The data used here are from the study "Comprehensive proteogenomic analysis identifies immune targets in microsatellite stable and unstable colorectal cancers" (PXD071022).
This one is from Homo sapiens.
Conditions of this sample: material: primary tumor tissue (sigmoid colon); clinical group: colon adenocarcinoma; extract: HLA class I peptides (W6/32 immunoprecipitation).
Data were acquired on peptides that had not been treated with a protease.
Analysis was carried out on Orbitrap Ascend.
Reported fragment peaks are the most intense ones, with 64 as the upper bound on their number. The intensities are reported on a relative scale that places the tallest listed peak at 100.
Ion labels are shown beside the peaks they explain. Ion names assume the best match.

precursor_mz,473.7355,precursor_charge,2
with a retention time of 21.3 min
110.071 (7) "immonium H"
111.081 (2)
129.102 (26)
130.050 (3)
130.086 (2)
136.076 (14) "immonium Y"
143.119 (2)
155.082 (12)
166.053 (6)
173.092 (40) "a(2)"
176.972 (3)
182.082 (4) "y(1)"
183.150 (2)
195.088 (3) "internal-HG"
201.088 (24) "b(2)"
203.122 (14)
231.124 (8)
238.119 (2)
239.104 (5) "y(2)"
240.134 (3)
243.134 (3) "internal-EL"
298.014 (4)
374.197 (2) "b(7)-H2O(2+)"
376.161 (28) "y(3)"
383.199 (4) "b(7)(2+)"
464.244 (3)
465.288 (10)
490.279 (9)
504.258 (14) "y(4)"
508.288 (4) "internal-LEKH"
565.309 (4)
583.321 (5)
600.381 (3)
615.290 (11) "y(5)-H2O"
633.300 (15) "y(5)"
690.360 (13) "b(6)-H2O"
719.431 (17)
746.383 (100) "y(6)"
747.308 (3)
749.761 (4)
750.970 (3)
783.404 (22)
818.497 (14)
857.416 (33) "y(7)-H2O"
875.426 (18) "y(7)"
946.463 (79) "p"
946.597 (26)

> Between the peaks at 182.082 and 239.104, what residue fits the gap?
Gap 57.022: glycine (G), residue mass 57.021.

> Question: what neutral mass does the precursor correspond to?
From (m/z − 1.00728) × 2 we get 945.456 Da.

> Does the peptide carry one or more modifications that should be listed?
No, none to report.

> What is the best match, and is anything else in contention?
AELEKHGY (confident)

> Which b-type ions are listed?
b2 and b7.

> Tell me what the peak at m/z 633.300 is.
m/z: 633.300 | Ion: y(5) | Description: the last 5 residues (EKHGY), charge 1+

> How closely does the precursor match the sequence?
From the calculated m/z, 473.7351, an error of +0.9 ppm follows.

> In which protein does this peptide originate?
26S proteasome complex subunit SEM1 (SEM1, P60896), residues 58 to 65.